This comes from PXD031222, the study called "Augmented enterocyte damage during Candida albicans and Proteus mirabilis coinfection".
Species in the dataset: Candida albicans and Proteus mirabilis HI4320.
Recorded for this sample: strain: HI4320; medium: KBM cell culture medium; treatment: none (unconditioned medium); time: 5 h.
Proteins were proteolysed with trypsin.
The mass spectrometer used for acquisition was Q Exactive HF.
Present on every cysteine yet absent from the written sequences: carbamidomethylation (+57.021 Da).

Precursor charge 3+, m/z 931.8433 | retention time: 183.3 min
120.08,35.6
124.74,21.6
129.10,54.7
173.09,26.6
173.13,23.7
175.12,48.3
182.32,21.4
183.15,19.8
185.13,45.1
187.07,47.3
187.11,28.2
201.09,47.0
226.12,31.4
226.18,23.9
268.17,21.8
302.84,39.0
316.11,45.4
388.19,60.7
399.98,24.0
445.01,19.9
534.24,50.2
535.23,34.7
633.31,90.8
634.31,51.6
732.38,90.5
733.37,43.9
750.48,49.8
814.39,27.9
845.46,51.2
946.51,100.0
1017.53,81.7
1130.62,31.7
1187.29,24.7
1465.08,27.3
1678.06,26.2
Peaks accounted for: 175.12 -> y1 +R, 534.24 -> y4 +NNM, 633.31 -> y5 +V, 732.38 -> y6 +V, 845.46 -> y7 +L, 946.51 -> y8 +T, 750.48 -> b7, 173.09 -> internal-AT, 185.13 -> internal-IA, 187.07 -> internal-EG, 201.09 -> internal-AE, 316.11 -> internal-AED
Sequence: ANKPLLIIAEDVEGEALATLVVNNMR [0.90]
Error: -0.9 ppm; Cleavages seen: 7 of 25; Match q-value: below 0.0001; Source protein: Chaperonin GroEL (groEL, B4EXE2); Residues: 243-268; Measured neutral mass: 2792.508 Da; Stretches of unproven order: A1-I7, I8-A18, N23-M25